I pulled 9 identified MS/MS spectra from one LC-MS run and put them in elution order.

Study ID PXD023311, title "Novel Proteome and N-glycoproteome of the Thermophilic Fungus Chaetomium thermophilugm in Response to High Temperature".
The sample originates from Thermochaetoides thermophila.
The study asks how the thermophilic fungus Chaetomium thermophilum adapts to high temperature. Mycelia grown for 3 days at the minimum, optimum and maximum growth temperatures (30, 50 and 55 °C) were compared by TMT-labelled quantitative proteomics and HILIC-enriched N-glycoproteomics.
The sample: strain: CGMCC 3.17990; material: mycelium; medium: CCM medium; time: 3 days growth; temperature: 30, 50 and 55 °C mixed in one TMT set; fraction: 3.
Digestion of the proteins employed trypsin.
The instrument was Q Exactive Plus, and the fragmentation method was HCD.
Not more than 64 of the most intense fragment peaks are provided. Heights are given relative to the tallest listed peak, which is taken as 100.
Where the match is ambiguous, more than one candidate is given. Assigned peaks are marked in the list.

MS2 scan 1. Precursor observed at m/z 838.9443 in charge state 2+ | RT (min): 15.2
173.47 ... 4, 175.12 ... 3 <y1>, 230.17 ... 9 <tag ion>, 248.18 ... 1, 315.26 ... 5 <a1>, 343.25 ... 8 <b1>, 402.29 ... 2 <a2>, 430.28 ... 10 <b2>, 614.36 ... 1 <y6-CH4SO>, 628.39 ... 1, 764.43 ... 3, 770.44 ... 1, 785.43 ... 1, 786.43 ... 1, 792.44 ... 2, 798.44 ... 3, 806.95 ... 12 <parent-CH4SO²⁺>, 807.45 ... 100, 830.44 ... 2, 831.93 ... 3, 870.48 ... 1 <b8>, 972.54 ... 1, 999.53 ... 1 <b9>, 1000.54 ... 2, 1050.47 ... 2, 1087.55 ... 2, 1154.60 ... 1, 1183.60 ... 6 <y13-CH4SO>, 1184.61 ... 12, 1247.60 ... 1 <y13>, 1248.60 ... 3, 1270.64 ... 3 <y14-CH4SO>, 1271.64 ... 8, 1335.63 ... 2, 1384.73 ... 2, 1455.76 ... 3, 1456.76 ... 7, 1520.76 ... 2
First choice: [TMT6plex]-LSPGGGATEM[Oxidation]AVSVR
Probability correct: 0.90
Precursor error: -1.5 ppm; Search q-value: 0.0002; Protein match: T-complex protein 1 subunit gamma (CTHT_0002430, G0RZC0); Organism: Chaetomium thermophilum

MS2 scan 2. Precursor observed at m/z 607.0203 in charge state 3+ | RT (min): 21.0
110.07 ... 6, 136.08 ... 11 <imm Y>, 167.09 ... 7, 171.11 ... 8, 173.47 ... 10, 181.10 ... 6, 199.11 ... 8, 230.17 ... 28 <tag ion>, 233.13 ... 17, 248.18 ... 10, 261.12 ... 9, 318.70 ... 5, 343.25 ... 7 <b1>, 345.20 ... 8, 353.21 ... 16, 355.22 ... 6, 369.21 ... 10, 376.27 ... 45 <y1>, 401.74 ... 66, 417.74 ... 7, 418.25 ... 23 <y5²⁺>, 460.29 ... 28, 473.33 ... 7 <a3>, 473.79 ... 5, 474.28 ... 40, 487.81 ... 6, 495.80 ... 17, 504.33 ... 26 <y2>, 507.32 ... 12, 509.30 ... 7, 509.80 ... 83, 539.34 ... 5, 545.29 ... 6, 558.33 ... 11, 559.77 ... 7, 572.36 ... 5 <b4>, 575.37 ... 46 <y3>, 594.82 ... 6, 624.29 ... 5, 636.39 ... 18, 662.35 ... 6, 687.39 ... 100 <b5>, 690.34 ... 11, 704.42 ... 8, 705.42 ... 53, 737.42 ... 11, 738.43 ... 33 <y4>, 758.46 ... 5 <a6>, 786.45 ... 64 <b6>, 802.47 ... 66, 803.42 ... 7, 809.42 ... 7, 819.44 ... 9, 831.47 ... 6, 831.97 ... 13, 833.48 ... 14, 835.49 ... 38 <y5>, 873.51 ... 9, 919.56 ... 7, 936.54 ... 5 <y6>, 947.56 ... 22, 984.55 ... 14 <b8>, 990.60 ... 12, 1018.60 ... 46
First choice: [TMT6plex]-ITGADVPTPYAQK[TMT6plex]
Probability correct: 0.90
Precursor error: +5.4 ppm; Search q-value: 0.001; Protein match: Pyruvate dehydrogenase E1 component subunit beta, mitochondrial (CTHT_0006350, G0RYE0); Organism: Chaetomium thermophilum

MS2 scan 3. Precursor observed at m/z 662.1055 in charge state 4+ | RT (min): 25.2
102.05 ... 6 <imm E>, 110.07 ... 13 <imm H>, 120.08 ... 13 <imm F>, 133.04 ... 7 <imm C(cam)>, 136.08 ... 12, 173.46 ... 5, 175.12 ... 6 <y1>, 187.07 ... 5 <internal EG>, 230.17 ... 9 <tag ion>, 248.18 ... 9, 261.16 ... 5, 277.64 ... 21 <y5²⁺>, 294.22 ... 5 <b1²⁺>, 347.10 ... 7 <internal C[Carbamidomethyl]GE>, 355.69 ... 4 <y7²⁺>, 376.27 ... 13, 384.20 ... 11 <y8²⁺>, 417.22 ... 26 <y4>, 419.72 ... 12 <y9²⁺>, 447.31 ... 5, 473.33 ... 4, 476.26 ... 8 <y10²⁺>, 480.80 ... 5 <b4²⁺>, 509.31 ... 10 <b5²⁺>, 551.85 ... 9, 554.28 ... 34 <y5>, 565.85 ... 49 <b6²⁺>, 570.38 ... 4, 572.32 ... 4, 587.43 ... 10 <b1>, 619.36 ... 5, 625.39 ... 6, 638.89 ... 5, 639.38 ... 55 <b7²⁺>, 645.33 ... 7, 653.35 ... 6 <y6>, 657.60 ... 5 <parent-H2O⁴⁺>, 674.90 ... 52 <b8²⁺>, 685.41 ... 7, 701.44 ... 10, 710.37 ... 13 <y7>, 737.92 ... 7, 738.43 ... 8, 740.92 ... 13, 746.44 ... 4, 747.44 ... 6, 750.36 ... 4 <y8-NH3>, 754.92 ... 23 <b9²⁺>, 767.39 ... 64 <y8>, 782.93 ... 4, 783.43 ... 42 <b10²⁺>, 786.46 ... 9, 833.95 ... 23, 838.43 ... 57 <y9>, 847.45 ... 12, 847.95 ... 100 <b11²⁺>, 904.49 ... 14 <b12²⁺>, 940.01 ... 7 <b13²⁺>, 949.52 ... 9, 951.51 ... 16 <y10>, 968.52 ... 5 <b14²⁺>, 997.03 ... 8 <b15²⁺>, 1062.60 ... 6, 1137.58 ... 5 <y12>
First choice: [TMT6plex]-K[TMT6plex]PFEGLFAC[Carbamidomethyl]GELAGGVHGANR
Probability correct: 0.99
Precursor error: -0.8 ppm; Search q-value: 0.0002; Protein match: fumarate reductase (NADH) (CTHT_0054940, G0SBV6); Organism: Chaetomium thermophilum

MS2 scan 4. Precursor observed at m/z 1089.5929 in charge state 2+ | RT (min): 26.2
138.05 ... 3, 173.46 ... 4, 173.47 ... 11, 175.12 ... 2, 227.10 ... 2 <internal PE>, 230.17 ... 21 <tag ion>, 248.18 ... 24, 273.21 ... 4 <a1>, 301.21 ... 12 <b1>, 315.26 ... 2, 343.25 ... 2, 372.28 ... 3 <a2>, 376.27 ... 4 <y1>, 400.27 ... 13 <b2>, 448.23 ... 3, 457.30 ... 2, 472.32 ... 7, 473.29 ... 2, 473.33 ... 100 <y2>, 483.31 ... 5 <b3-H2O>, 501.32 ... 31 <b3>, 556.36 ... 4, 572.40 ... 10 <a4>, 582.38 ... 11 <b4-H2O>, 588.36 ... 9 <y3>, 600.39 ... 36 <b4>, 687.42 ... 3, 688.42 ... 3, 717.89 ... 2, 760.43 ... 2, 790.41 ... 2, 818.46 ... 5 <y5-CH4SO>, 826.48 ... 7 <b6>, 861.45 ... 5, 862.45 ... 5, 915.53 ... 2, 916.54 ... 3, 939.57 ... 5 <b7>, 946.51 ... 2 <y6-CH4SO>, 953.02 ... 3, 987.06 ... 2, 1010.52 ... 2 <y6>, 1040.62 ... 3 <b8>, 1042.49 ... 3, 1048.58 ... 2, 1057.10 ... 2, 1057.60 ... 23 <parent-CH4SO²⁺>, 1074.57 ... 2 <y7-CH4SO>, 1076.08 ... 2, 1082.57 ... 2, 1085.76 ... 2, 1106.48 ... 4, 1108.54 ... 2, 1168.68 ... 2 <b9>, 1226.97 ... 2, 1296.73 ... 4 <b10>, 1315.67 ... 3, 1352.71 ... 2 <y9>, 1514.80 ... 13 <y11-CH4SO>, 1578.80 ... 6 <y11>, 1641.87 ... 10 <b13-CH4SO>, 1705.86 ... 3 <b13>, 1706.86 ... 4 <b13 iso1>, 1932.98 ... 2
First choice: [TMT6plex]-AVTVPELTQQM[Oxidation]FDPK[TMT6plex]
Probability correct: 0.99
Precursor error: -4.4 ppm; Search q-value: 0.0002; Protein match: Tubulin beta chain (CTHT_0041050, G0SA54); Organism: Chaetomium thermophilum

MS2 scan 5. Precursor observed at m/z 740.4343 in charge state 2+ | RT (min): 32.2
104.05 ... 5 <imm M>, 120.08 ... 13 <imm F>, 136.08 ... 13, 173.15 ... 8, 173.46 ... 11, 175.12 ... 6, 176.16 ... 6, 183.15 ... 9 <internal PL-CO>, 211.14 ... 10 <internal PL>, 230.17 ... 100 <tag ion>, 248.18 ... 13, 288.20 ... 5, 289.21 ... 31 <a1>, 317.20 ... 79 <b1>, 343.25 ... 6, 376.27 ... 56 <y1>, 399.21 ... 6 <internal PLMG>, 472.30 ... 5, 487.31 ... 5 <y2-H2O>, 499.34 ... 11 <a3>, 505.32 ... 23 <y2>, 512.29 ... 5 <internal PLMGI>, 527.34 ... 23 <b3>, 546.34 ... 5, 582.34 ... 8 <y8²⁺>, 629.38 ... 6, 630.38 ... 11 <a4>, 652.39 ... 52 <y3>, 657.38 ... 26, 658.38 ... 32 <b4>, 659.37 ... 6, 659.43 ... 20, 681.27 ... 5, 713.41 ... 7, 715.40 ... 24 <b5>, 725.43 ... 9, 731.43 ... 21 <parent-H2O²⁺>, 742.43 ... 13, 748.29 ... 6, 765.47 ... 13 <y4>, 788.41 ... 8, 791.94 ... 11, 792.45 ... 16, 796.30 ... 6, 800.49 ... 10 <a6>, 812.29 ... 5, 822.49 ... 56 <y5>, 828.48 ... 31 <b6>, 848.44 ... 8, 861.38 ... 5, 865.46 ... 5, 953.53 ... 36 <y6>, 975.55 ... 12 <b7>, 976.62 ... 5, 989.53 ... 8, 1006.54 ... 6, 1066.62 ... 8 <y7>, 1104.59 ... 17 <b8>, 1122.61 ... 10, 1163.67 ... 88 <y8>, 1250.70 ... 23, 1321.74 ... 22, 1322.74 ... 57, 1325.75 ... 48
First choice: [TMT6plex]-SPLMGIFEK[TMT6plex]
Probability correct: 0.99
Precursor error: -2.2 ppm; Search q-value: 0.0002; Protein match: Rab GDP dissociation inhibitor (CTHT_0029670, G0S8F2); Organism: Chaetomium thermophilum

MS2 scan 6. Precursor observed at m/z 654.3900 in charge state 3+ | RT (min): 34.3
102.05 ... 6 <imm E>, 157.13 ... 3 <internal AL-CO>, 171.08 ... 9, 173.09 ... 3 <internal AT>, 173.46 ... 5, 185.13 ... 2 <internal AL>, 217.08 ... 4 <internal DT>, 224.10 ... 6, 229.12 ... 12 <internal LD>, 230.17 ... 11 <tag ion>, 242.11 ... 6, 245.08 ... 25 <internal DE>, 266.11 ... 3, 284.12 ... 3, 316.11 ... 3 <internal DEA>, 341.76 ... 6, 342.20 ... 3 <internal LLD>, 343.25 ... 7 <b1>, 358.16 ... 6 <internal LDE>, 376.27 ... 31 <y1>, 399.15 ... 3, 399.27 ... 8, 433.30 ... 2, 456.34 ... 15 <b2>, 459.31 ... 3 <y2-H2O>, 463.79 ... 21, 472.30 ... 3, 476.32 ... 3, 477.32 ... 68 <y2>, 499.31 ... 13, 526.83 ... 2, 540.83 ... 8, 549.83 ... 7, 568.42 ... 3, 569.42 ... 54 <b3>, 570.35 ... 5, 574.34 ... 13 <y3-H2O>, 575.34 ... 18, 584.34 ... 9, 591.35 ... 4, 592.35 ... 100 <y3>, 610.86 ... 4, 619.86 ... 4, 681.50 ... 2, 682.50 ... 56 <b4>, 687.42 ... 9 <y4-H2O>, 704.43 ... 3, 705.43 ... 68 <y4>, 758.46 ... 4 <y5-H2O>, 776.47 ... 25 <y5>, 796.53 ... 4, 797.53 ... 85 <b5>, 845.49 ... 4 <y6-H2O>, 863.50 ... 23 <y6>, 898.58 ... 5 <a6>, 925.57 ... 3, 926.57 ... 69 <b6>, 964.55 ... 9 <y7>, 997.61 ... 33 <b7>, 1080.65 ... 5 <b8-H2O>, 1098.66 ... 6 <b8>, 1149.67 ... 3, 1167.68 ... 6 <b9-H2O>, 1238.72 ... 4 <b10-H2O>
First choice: [TMT6plex]-ILLLDEATSALDTK[TMT6plex]
Probability correct: 0.99
Precursor error: -0.8 ppm; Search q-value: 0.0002; Protein match: Mating factor A secretion protein STE6-like protein (CTHT_0025690, G0S617); Organism: Chaetomium thermophilum

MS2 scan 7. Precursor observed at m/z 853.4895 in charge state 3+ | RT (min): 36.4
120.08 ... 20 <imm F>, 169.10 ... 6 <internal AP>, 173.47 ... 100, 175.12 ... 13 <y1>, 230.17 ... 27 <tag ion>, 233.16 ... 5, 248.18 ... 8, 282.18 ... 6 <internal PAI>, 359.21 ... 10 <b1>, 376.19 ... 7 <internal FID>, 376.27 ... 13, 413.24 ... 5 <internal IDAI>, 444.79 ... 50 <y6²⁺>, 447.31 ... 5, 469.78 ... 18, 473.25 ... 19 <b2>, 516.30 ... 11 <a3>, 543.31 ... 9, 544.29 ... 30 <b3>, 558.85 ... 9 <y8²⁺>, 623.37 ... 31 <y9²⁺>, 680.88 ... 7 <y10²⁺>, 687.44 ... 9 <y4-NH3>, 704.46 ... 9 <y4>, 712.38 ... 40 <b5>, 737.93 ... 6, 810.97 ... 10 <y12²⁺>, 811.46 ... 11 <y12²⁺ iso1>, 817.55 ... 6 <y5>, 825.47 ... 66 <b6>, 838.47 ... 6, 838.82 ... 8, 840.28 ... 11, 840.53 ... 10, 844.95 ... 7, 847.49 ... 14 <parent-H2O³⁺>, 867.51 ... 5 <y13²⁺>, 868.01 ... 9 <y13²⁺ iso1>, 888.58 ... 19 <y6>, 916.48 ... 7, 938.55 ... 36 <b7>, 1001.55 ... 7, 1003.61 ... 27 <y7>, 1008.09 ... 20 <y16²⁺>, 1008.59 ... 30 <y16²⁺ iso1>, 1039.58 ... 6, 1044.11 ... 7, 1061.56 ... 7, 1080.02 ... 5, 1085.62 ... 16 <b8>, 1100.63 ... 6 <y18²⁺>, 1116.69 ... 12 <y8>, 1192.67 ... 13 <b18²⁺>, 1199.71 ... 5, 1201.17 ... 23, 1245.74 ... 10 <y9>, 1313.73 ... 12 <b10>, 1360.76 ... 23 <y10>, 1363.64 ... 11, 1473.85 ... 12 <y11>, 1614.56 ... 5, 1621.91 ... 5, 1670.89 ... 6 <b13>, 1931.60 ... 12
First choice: [TMT6plex]-ENAPAIIFIDEIDAIATK[TMT6plex]R
Probability correct: 0.99
Precursor error: -2.1 ppm; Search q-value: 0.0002; Protein match: 26S proteasome regulatory subunit 6B homolog (CTHT_0016320, G0S283); Organism: Chaetomium thermophilum

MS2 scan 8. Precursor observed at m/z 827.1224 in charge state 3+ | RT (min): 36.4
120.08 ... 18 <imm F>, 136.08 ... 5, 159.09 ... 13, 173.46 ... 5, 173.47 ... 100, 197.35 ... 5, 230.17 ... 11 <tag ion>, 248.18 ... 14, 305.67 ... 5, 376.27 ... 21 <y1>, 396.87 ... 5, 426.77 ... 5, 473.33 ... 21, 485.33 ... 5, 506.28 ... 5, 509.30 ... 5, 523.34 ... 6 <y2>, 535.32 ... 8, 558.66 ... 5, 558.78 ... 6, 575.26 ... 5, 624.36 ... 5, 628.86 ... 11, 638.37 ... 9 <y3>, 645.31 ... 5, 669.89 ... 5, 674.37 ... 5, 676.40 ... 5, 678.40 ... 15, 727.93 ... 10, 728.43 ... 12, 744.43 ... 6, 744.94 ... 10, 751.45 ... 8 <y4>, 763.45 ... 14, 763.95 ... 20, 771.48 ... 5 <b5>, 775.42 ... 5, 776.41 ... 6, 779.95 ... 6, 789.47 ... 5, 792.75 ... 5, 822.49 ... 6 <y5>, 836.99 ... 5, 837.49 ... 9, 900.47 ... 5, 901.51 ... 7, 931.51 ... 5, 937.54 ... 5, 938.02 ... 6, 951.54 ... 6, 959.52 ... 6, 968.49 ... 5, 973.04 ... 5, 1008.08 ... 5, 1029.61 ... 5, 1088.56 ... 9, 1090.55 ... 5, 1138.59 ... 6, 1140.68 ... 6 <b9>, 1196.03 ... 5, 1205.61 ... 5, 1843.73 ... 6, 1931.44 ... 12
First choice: [TMT6plex]-DLLVTVQAAMGEEAAIDFK[TMT6plex]
Probability correct: 0.90
Precursor error: +0.3 ppm; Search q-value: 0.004; Protein match: Eukaryotic translation initiation factor 5A (CTHT_0029800, G0S8G5); Organism: Chaetomium thermophilum

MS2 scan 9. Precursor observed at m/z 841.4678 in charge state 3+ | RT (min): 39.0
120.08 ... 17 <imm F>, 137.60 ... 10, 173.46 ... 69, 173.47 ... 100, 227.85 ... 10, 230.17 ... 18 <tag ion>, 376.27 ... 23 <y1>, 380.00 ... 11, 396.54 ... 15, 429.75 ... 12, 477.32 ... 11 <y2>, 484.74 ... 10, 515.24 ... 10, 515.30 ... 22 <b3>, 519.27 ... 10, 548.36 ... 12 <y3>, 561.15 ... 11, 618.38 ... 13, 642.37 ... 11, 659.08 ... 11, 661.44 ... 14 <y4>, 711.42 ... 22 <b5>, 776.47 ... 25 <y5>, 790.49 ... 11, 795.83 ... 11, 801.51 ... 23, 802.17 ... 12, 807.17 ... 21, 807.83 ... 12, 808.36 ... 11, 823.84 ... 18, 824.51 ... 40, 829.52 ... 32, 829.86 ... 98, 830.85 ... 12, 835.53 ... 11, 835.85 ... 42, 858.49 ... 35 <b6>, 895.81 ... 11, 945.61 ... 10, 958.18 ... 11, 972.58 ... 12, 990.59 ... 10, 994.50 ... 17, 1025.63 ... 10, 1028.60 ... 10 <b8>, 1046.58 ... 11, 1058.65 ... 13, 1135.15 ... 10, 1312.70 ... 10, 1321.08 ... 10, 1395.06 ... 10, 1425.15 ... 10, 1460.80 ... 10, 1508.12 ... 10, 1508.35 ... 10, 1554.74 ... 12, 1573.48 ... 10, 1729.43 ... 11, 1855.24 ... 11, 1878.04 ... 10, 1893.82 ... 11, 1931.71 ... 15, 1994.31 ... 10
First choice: [TMT6plex]-VADPVFIGFSAEANVDIATK[TMT6plex]
Probability correct: 0.90
Precursor error: -0.7 ppm; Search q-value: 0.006; Protein match: UDP-N-acetylglucosamine diphosphorylase (CTHT_0058610, G0SCW5); Organism: Chaetomium thermophilum